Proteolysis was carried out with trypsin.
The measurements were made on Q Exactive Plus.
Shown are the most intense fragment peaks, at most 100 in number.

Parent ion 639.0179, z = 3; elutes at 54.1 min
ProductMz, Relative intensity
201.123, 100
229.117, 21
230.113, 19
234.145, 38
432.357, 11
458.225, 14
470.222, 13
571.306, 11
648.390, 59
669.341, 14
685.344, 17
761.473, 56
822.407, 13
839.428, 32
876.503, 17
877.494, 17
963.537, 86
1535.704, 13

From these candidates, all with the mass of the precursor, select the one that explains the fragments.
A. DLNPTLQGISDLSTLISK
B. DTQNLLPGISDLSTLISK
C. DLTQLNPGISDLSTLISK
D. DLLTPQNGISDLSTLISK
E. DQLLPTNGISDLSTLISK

C; DLTQLNPGISDLSTLISK. b and y ions with a match: 7 for A, 7 for B, 10 for C, 7 for D and 6 for E.

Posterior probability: 0.99
Labelled peaks: 201.123 (a(2)), 963.537 (y(9)), 648.390 (y(6)), 761.473 (y(7)), 234.145 (y(2)), 839.428 (b(8)), 229.117 (b(2)), 230.113 (TQ internal), 876.503 (y(8)), 685.344 (b(6)), 458.225 (b(4)), 470.222 (PGISD internal), 822.407 (b(8)-NH3), 571.306 (b(5))